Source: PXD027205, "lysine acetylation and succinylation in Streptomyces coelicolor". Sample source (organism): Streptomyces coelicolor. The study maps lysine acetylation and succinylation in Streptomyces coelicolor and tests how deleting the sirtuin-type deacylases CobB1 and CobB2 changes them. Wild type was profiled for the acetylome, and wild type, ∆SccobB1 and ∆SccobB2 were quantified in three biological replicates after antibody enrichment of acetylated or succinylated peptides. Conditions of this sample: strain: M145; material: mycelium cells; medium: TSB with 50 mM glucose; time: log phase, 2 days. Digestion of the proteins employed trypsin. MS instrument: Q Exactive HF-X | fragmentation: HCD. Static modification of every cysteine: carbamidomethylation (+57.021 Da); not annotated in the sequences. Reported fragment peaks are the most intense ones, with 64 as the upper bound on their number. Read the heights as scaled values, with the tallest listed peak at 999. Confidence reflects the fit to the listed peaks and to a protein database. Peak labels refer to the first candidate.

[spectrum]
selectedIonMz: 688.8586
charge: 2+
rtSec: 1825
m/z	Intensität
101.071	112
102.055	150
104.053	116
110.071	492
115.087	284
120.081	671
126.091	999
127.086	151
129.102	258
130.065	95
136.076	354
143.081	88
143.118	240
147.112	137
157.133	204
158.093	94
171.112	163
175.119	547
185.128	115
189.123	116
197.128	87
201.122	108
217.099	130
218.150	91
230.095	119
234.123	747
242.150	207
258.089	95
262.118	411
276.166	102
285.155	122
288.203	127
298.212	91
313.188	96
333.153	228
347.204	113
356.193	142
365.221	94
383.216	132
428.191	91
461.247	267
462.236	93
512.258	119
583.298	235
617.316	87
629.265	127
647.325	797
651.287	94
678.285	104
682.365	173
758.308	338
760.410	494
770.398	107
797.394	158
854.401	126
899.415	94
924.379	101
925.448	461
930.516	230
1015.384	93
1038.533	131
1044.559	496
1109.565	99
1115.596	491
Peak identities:
  175.119 y1
  276.166 y2
  347.204 y3
  461.247 y4
  647.325 y5
  760.410 y6
  930.516 y7
  1044.559 y8
  1115.596 y9
  262.118 b2
  333.153 b3
  158.093 y1-NH3
  234.123 a2
  285.155 int. NK(+42.01)
  356.193 int. ANK(+42.01)
  120.081 imm. F
  126.091 imm. K(ac)-NH3
  143.118 imm. K(ac)
Shortlist:
  NFANK(+42.01)IWNATR | 99%
Mods: acetylation on K5 | Elemental formula: C62H93N19O17 | Monoisotopic mass: 1375.6997 Da | Mass error: +2.2 ppm | Cleavages seen: 9 of 10 | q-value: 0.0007 | Protein match: Valine--tRNA ligase (valS, O06851) | Position in protein: 580-590 | Protein's organism: Streptomyces coelicolor | Measured neutral mass: 1375.703 Da | Residues the ladder does not order: N1-F2